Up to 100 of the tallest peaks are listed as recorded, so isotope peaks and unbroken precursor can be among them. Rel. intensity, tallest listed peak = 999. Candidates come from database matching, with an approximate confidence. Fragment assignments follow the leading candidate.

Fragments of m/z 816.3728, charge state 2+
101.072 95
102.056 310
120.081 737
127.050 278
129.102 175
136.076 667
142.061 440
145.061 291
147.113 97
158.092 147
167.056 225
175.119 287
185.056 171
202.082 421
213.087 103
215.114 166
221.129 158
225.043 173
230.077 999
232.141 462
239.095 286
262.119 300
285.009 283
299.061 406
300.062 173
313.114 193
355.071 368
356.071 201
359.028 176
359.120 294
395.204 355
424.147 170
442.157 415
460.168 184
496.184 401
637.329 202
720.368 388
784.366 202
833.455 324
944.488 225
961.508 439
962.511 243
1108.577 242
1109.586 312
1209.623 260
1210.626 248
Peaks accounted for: 230.077 b2, 120.081 immonium F, 136.076 immonium Y, 232.141 y2, 961.508 y8-CH4SO, 202.082 a2, 442.157 b4-H2O, 720.368 y6-CH4SO, 395.204 y3, 833.455 y7-CH4SO, 1109.586 y9-CH4SO+i, 102.056 immonium E, 359.120 b3, 145.061 a1, 175.119 y1, 1209.623 y10-CH4SO, 1210.626 y10-CH4SO+i, 962.511 y8-CH4SO+i, 1108.577 y9-CH4SO, 784.366 y6, 637.329 y5, 460.168 b4, 215.114 y2-NH3, 158.092 y1-NH3, 101.072 immonium Q
Possible sequences:
1) (cam)-DGETFQLM(ox)ELYGR | leaning

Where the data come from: Taxonomy: Rattus norvegicus. Recorded for this sample: method: nanoLC-MS/MS, data-dependent acquisition, label-free. The digest was prepared with trypsin.